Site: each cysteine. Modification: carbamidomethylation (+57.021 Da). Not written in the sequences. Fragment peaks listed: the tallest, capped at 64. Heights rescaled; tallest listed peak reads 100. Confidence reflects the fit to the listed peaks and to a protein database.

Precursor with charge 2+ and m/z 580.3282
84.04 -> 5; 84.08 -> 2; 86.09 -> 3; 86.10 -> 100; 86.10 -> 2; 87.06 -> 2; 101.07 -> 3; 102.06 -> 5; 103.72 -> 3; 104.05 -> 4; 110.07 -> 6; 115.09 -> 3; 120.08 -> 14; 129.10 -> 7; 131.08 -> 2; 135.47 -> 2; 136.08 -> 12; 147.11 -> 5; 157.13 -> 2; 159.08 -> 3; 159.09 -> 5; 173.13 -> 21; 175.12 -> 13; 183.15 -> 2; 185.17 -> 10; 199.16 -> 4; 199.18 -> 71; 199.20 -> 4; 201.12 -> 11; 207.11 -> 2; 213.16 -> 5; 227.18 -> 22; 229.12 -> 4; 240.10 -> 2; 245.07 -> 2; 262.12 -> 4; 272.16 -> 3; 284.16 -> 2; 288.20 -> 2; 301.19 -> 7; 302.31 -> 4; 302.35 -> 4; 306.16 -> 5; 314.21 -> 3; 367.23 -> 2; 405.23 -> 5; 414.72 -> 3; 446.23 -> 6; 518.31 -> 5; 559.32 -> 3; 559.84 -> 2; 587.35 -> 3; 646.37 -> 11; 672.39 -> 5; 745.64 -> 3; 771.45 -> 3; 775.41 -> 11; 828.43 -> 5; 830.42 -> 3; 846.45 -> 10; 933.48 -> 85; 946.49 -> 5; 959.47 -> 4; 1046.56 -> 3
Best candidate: IISAEQLVMR, 99%
PTMs: none | Error: -1.1 ppm | Backbone bonds with an ion: 9 of 9 | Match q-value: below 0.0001 | Measured neutral mass: 1158.642 Da | Order taken from the database: none
Identified fragments:
| m/z | ion |
|---|---|
| 86.10 | imm. L/I |
| 933.48 | y(8) |
| 199.18 | a(2) |
| 227.18 | b(2) |
| 173.13 | int(IS-CO) |
| 175.12 | y(1) |
| 775.41 | y(6) |
| 646.37 | y(5) |
| 201.12 | int(IS) |
| 185.17 | int(LV-CO) |
| 846.45 | y(7) |
| 213.16 | int(LV) |
| 518.31 | y(4) |
| 405.23 | y(3) |
| 828.43 | y(7)-H2O |
| 84.04 | imm. E-H2O |
| 102.06 | imm. E |
| 306.16 | y(2) |
| 104.05 | imm. M |
| 314.21 | b(3) |
| 1046.56 | y(9) |
| 159.08 | int(SA) |
| 101.07 | imm. Q |
| 414.72 | y(7)-H2O 2+ |
| 131.08 | int(SA-CO) |
| 367.23 | b(4)-H2O |

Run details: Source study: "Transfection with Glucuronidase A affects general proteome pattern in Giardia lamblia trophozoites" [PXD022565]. Sampled organism(s): Giardia duodenalis assemblage B. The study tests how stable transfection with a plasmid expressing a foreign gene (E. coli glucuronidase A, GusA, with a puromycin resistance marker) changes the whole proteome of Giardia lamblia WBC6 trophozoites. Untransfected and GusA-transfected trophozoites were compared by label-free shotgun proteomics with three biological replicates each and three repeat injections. Recorded for this sample: strain: WBC6; material: trophozoites; genotype: wild type (untransfected); medium: modified TYI-S-33. Proteins were subjected to digestion with trypsin. The measurements used Q Exactive HF as the mass spectrometer and HCD for fragmentation.